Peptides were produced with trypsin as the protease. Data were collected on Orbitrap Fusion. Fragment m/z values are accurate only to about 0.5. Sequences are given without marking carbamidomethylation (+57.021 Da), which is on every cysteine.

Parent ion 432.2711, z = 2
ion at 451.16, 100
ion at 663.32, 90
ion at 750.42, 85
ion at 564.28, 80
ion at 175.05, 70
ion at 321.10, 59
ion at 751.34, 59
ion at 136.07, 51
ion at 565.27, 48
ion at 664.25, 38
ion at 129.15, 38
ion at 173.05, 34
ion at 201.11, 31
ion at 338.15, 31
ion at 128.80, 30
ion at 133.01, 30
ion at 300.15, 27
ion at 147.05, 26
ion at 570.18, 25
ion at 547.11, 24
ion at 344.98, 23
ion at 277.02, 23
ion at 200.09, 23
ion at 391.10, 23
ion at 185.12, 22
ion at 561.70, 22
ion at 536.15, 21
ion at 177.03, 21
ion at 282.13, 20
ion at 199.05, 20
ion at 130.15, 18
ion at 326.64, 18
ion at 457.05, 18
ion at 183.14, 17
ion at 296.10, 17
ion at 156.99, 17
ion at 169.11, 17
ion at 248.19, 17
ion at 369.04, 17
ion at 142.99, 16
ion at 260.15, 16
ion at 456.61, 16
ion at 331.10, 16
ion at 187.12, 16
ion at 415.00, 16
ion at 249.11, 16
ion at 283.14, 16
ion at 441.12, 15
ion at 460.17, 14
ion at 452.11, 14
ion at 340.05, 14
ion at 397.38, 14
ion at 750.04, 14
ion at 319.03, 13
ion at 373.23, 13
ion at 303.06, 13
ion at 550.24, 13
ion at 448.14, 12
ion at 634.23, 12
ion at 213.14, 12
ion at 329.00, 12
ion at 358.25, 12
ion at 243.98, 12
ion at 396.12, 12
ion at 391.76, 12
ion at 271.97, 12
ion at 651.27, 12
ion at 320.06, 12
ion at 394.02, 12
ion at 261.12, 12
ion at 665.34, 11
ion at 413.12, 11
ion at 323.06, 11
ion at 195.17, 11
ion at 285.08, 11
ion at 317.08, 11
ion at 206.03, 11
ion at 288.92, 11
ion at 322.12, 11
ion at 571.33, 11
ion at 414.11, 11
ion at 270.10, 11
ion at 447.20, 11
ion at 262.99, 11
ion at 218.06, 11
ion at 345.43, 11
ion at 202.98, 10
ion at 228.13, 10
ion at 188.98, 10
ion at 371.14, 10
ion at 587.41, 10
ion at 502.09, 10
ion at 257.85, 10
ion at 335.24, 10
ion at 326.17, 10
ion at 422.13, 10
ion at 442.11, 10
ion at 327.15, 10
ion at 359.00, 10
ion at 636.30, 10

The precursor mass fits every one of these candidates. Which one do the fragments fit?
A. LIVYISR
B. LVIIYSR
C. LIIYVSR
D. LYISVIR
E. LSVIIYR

Answer: E
Count the b and y ions that match: 5 for A, 6 for B, 5 for C, 4 for D and 10 for E.

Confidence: 99%
Peak identities:
136.07,imm Y
173.05,a2
175.05,y1
201.11,b2
282.13,b3-H2O
300.15,b3
338.15,y2
451.16,y3
452.11,y3 isotope
564.28,y4
663.32,y5
664.25,y5 isotope
750.42,y6